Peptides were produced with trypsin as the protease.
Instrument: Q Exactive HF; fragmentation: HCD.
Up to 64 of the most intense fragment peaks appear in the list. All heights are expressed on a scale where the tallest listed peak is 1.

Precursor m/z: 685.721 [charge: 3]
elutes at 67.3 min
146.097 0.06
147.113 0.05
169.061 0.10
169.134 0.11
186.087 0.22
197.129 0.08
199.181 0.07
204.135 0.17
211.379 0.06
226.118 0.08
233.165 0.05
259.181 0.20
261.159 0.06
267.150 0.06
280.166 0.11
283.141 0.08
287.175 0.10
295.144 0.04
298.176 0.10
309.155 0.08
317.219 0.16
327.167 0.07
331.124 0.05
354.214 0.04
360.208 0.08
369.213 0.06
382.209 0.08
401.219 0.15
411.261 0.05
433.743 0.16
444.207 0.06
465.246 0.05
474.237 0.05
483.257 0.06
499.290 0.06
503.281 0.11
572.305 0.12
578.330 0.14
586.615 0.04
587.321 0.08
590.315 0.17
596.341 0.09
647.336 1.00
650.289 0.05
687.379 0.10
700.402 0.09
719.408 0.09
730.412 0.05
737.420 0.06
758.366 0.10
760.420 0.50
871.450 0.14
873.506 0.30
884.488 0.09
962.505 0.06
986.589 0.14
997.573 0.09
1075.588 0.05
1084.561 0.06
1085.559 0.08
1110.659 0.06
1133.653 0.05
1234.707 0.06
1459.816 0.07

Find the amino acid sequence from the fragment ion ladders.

The precursor m/z of 685.721 at charge 3+ translates to a neutral mass of 2054.141 Da.

y series, read from the C-terminus, starting from water plus a proton (19.018):
y1 147.113: +128.095 = K
y2 204.135: +57.022 = G
y3 317.219: +113.084 = L/I
y 503.281: +186.062 = possibly W, or A + D, or E + G (order not shown)
y 590.315: +87.034 = S
y 647.336: +57.021 = G
y 760.420: +113.084 = L/I
y 873.506: +113.086 = L/I
y 986.589: +113.083 = L/I
y 1133.653: +147.064 = F
y 1234.707: +101.054 = T
y 1459.816: +225.109 = possibly P + Q (order not shown)
Beyond the last y ion, up to the whole peptide (MH+): 595.33 = an unresolved gap

b series | from N-terminus | start H+ (1.007):
b2 186.087: +185.080 = possibly A + N, or G + Q (order not shown)
b3 283.141: +97.054 = P
b4 382.209: +99.068 = V
b5 483.257: +101.048 = T
b6 596.341: +113.084 = L/I

These steps get as far as [185.080 Da]PVTL[225.109 Da]TFLLLGS[186.062 Da]LGK, leaving the gaps open. Leu and Ile weigh the same, so both are written L.

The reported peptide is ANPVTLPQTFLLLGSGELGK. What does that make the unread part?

185.080: AN, 185.080 by calculation
225.109: PQ, 225.111 by calculation
186.062: GE, 186.064 by calculation
Total: 2054.141 Da calculated, 2054.141 Da from the precursor.

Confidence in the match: 0.99
Ions assigned: 147.113 y1, 204.135 y2, 317.219 y3, 503.281 y5, 590.315 y6, 647.336 y7, 760.420 y8, 873.506 y9, 986.589 y10, 1133.653 y11, 1234.707 y12, 1459.816 y14, 730.412 y14(2+), 186.087 b2, 283.141 b3, 382.209 b4, 483.257 b5, 596.341 b6, 572.305 y6-18, 169.061 b2-17, 465.246 b5-18, 578.330 b6-18, 354.214 a4, 169.134 internal-PV-28, 197.129 internal-PV, 226.118 internal-PQ, 233.165 internal-FL-28, 261.159 internal-FL, 280.166 internal-PVT-18, 298.176 internal-PVT, 309.155 internal-PQT-18, 327.167 internal-PQT, 331.124 internal-GSGE, 411.261 internal-PVTL, 474.237 internal-PQTF, 587.321 internal-PQTFL, 700.402 internal-PQTFLL